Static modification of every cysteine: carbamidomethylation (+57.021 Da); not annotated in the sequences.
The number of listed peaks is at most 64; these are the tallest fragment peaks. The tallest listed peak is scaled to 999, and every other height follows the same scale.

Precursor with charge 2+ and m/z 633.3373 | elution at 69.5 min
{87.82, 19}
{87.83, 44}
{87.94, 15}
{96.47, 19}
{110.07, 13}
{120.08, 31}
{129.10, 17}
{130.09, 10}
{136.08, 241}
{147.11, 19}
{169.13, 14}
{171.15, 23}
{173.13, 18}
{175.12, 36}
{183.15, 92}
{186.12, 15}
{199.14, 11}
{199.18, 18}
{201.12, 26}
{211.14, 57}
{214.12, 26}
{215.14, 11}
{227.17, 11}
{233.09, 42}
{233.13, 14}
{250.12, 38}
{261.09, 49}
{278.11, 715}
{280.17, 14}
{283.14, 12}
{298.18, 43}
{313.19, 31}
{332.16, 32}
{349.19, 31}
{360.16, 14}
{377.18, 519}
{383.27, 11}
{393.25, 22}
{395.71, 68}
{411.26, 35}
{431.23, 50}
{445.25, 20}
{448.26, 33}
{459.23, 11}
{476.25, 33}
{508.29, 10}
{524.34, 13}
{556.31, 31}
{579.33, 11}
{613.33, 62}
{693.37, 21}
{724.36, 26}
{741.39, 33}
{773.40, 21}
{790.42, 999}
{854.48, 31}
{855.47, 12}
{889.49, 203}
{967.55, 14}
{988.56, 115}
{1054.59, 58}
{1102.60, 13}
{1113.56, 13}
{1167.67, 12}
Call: YNVVPNAGYLR (0.99)
Modified residues: none; Formula: C58H88N16O16; Monoisotopic mass: 1264.6564 Da; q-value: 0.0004; Precursor neutral mass: 1264.660 Da
Labelled peaks: imm(Y) (136.08), int(VV-CO) (171.15), y1 (175.12), int(NV-CO) (186.12), int(VV) (199.14), int(NV) (214.12), a2 (250.12), b2-NH3 (261.09), b2 (278.11), int(PNA) (283.14), int(NVV) (313.19), a3 (349.19), b3-NH3 (360.16), b3 (377.18), y7 2+ (395.71), y8 2+ (445.25), a4 (448.26), b4-NH3 (459.23), b4 (476.25), y4 (508.29), y5 (579.33), y6 (693.37), y7-NH3 (773.40), y7 (790.42), y8 (889.49), y9 (988.56), y10 (1102.60)

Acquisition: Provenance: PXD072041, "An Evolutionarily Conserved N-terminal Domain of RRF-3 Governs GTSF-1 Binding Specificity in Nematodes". Species in the dataset: Caenorhabditis briggsae and Pristionchus pacificus. Sample conditions: material: whole animals (gravid adults); genotype: wild type; treatment: IgG control (rabbit IgG); time: adult; extract: immunoprecipitation. Proteins were proteolysed with trypsin. Spectra from Q Exactive Plus, fragmentation method HCD.